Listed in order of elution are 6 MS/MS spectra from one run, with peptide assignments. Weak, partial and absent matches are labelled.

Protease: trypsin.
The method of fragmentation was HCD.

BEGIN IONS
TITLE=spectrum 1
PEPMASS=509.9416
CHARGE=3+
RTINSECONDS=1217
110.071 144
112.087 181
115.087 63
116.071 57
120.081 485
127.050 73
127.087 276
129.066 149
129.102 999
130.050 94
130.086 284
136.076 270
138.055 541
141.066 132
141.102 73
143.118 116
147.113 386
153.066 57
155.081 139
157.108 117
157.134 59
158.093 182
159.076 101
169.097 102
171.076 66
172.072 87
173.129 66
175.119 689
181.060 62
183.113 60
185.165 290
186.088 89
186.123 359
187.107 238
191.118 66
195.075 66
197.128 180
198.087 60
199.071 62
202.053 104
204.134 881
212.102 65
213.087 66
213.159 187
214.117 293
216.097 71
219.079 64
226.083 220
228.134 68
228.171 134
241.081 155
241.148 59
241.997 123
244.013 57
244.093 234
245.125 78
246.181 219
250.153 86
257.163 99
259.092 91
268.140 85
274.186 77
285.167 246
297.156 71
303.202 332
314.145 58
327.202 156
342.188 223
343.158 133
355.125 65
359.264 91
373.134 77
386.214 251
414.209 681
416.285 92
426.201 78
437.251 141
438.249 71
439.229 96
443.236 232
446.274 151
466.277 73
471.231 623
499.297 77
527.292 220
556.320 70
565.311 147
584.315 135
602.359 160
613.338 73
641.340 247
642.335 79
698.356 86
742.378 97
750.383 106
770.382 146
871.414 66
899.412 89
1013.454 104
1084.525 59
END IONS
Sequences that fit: unassigned
Observed mass: 1526.803 Da

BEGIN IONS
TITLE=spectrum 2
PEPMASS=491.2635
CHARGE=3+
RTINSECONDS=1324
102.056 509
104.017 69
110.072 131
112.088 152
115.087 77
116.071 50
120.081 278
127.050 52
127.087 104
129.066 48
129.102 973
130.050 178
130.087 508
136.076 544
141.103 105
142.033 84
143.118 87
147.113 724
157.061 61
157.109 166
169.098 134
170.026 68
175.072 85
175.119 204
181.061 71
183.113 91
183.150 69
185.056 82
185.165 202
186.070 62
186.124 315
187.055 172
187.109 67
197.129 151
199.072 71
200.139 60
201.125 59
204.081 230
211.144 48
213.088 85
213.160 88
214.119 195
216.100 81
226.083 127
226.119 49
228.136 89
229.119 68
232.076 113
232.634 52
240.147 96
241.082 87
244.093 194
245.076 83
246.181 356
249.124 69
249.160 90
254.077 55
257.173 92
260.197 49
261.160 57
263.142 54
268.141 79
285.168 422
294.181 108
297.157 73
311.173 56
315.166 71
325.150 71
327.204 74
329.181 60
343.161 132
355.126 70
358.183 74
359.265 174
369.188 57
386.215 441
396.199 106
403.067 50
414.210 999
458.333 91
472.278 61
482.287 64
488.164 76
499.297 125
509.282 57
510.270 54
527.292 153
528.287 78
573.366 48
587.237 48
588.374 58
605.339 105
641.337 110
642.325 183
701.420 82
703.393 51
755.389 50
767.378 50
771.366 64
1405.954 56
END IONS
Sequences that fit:
#1 RQEIN[Deamidated]EENVIVK, probability 0.95
Observed mass: 1470.769 Da
Order taken from the database: R1-Q2, E7-N8
Ions assigned: y1 (147.113); y2 (246.181); y3 (359.265); y4 (458.333); y6 (701.420); b2 (285.168); b3 (414.210); b4 (527.292); b5 (642.325); b6 (771.366); y1-H2O (129.102); y1-NH3 (130.087); b2-NH3 (268.141); b3-H2O (396.199); b4-H2O (509.282); b4-NH3 (510.270); a2 (257.173); a3 (386.215); a4 (499.297); ENV-H2O internal (325.150); NVI internal (327.204); ENV internal (343.161); N[Deamidated]EEN internal (488.164); immonium E (102.056); immonium R-NH3 (112.088)

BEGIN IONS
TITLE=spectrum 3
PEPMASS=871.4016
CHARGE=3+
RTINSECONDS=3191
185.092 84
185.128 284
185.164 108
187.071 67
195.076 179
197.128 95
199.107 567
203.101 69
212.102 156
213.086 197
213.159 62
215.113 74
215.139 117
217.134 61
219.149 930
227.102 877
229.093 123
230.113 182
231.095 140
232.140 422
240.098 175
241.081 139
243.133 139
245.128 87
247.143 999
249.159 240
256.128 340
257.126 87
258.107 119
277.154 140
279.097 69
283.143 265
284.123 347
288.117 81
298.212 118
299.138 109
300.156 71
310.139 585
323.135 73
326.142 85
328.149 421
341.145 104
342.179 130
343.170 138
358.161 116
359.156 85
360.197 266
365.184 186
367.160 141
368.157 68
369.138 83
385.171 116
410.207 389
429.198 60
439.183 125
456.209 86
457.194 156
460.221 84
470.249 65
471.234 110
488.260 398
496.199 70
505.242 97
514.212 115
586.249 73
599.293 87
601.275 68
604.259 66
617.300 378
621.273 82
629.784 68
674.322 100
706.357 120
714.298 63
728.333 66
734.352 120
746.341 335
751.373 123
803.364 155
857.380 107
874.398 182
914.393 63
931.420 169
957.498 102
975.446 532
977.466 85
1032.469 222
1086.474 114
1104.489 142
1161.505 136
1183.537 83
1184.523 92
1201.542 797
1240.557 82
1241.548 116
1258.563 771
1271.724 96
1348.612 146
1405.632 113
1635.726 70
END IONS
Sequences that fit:
#1 VFYLGGNPETE[Carbamidomethyl]FPETQEEQQGR, probability 0.55
#2 VFYLGGNPETEFPE[Carbamidomethyl]TQEEQQGR, probability 0.10
The doubt is over which residue is modified.
Observed mass: 2611.183 Da
Ions assigned, taking the likeliest candidate: y2 (232.140); y3 (360.197); y4 (488.260); y5 (617.300); y6 (746.341); y7 (874.398); y8 (975.446); y9 (1104.489); y10 (1201.542); y10²⁺ (601.275); y11 (1348.612); y13 (1635.726); y15²⁺ (931.420); y20²⁺ (1183.537); b2 (247.143); b3 (410.207); b7 (751.373); b9 (977.466); y2-NH3 (215.113); y3-NH3 (343.170); y4-H2O (470.249); y4-NH3 (471.234); y5-H2O (599.293); y6-H2O (728.333); y7-NH3 (857.380); y9-H2O (1086.474); y10-NH3 (1184.523); b7-NH3 (734.352); a2 (219.149); GGN internal (229.093); PET-H2O internal (310.139); NPE-H2O internal (323.135); GGNP internal (326.142); PET internal (328.149); NPE internal (341.145); LGGN internal (342.179); ETQ internal (359.156); PETQ internal (456.209); PETE[Carbamidomethyl] internal (514.212)

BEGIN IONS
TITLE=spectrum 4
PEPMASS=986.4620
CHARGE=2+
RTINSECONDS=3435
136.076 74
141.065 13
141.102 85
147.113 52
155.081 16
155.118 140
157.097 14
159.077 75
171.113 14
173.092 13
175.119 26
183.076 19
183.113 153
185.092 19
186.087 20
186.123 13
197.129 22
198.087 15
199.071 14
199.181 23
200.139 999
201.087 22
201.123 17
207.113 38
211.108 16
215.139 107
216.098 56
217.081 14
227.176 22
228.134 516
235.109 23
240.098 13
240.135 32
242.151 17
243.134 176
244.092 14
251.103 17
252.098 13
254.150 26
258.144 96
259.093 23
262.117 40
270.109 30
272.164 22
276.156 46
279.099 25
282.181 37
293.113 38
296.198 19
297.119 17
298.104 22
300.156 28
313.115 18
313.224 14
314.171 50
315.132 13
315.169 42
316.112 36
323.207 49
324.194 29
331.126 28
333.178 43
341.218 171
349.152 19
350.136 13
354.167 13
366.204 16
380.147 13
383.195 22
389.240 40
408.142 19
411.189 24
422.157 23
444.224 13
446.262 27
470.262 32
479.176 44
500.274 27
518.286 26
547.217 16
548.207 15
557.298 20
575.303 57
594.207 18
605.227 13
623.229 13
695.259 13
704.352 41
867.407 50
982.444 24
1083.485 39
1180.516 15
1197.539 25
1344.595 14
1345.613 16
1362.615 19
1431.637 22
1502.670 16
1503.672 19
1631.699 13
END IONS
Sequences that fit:
#1 NILEASFNTDYEE[Carbamidomethyl]IEK, probability 0.50
#2 NILEASFNTDYEEIE[Carbamidomethyl]K, probability 0.10
#3 NILEASFNTDYE[Carbamidomethyl]EIEK, probability 0.10
The doubt is over which residue is modified.
Observed mass: 1970.909 Da
Ions assigned, taking the likeliest candidate: y1 (147.113); y2 (276.156); y3 (389.240); y4 (575.303); y5 (704.352); y6 (867.407); y7 (982.444); y8 (1083.485); y9 (1197.539); y10 (1344.595); y11 (1431.637); y12 (1502.670); y13 (1631.699); b2 (228.134); b3 (341.218); b4 (470.262); y2-H2O (258.144); y4-H2O (557.298); b2-NH3 (211.108); b3-H2O (323.207); b3-NH3 (324.194); a2 (200.139); a3 (313.224); AS-H2O internal (141.065); AS internal (159.077); EA-CO internal (173.092); EA-H2O internal (183.076); NT-H2O internal (198.087); TD-H2O internal (199.071); IL-CO internal (199.181); EA internal (201.087); SF-CO internal (207.113); LE-CO internal (215.139); NT internal (216.098); TD internal (217.081); IL internal (227.176); SF internal (235.109); LE internal (243.134); DY-CO internal (251.103); FN internal (262.117); DY internal (279.099); YE internal (293.113); EE[Carbamidomethyl]-H2O internal (298.104); E[Carbamidomethyl]I internal (300.156); NTD-H2O internal (313.115); LEA internal (314.171); EE[Carbamidomethyl] internal (316.112); NTD internal (331.126); SFN internal (349.152); TDY internal (380.147); DYE internal (408.142); YEE[Carbamidomethyl] internal (479.176); DYEE[Carbamidomethyl] internal (594.207); immonium Y (136.076); y12 M+1 (1503.672)

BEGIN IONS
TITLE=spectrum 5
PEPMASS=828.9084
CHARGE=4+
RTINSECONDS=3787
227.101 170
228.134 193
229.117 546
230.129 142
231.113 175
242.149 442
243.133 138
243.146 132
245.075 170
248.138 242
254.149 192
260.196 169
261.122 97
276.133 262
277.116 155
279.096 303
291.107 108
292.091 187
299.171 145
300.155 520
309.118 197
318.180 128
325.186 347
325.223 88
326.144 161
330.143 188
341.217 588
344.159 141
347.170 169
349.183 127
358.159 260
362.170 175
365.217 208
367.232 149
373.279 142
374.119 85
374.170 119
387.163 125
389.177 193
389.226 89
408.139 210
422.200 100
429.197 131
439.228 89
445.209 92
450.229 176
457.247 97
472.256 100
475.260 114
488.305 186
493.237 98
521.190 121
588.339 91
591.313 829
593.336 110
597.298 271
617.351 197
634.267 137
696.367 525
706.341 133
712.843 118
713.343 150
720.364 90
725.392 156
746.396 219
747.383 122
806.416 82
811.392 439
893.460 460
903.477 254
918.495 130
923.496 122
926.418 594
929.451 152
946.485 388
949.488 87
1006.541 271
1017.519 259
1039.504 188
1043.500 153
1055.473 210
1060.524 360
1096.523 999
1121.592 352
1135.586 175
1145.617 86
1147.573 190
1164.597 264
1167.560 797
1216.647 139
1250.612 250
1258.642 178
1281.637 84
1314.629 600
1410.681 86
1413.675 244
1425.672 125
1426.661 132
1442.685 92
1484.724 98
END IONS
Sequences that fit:
#1 LDALE[Carbamidomethyl]PDNRIESEGGLIETWNPNNKQFR, probability 0.15
#2 LDALEPD[Carbamidomethyl]NRIESEGGLIETWNPNNKQFR, probability 0.10
#3 LDALEPDNRIE[Carbamidomethyl]SEGGLIETWNPNNKQFR, probability 0.10
The doubt is over which residue is modified.
Observed mass: 3311.604 Da
Ions assigned, taking the likeliest candidate: y7 (903.477); y8 (1017.519); b2 (229.117); b3 (300.155); b12 (1410.681)

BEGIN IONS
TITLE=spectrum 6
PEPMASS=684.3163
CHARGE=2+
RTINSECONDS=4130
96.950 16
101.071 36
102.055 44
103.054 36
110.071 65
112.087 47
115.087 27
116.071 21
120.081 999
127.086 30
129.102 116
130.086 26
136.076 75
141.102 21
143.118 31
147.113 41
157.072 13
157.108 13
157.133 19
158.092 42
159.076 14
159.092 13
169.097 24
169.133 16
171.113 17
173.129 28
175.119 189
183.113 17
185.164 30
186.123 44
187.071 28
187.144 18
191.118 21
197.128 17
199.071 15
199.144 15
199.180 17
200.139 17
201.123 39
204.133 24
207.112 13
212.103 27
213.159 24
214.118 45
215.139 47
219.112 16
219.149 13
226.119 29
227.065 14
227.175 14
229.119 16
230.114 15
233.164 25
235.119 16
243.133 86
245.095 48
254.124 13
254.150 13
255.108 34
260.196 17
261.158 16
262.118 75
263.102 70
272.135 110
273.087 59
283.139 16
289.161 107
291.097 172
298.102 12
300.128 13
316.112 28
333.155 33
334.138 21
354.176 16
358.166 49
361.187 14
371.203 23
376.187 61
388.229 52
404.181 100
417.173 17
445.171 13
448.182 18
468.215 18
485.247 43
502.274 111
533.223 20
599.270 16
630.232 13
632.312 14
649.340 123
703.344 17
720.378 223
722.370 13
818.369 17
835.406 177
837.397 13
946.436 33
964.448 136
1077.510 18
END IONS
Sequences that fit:
#1 [Formyl]-DFLEDAFNVNR, probability 0.85
Observed mass: 1366.618 Da
Order taken from the database: D1-F2
Ions assigned: y1 (175.119); y2 (289.161); y3 (388.229); y4 (502.274); y5 (649.340); y6 (720.378); y7 (835.406); y8 (964.448); b2 (291.097); b3 (404.181); b4 (533.223); y1-H2O (157.108); y1-NH3 (158.092); y2-NH3 (272.135); y3-NH3 (371.203); y4-NH3 (485.247); y5-NH3 (632.312); y8-H2O (946.436); b2-H2O (273.087); a2 (263.102); a3 (376.187); DA-CO internal (159.076); NV-CO internal (186.123); DA internal (187.071); AF-CO internal (191.118); NV internal (214.118); LE-CO internal (215.139); AF internal (219.112); FL-CO internal (233.164); LE internal (243.133); FL internal (261.158); FN internal (262.118); EDA-H2O internal (298.102); EDA internal (316.112); AFN internal (333.155); DAF internal (334.138); FNV internal (361.187); DAFN internal (448.182); immonium E (102.055); immonium R-NH3 (112.087); immonium F (120.081)